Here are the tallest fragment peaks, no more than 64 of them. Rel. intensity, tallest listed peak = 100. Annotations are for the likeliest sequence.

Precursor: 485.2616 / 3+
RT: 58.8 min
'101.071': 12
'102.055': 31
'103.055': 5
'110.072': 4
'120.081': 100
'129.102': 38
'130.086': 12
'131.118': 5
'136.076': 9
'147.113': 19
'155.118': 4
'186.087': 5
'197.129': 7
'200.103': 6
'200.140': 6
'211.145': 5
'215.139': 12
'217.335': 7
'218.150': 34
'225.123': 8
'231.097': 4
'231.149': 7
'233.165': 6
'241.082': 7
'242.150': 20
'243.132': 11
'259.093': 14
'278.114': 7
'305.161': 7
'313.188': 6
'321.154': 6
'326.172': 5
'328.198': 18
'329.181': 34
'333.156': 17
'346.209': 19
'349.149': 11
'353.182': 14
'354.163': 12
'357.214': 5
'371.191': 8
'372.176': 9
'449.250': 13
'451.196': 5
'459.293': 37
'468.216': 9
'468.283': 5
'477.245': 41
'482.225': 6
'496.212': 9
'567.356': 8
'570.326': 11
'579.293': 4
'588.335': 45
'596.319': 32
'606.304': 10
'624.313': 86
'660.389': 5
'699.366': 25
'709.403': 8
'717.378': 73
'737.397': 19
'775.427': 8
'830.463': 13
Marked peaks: 101.071: immonium Q; 102.055: immonium E; 120.081: immonium F; 129.102: y(1)-H2O; 130.086: y(1)-NH3; 136.076: immonium Y; 147.113: y(1); 186.087: int. GGA; 200.103: int. QA; 200.140: y(2)-H2O; 215.139: int. LE-CO; 218.150: y(2); 225.123: int. LE-H2O; 231.097: int. EE-CO; 241.082: int. EE-H2O; 242.150: int. LQ; 243.132: int. LE; 259.093: int. EE; 278.114: int. YGG; 313.188: int. LQA; 328.198: y(3)-H2O; 329.181: y(3)-NH3; 333.156: int. GGAF; 346.209: y(3); 349.149: int. YGGA; 353.182: int. ELQ-H2O; 354.163: int. LEE-H2O; 371.191: int. ELQ; 372.176: int. LEE; 449.250: a(5); 459.293: y(4); 477.245: b(5); 570.326: y(5)-H2O; 588.335: y(5); 596.319: a(6); 606.304: b(6)-H2O; 624.313: b(6); 699.366: y(6)-H2O; 709.403: a(7); 717.378: y(6); 737.397: b(7); 830.463: y(7)
ID: KYGGAFLEELQAK [very strong, 99%]
Modified residues: none
Chemical formula: C67H104N16O20
Calculated mass: 1452.7613 Da
Mass error: +1.2 ppm
Intensity explained: 88%
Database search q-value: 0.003
Specificity: one end was not made by the enzyme

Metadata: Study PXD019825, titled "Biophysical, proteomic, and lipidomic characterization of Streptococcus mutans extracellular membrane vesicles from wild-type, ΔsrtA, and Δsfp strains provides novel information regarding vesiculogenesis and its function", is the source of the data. This one is from Streptococcus mutans serotype C. Recorded for this sample: material: cytoplasmic membrane; medium: Terleckyj defined medium; genotype: srtA deletion. The peptides result from digestion with trypsin. Spectra were acquired on Q Exactive HF.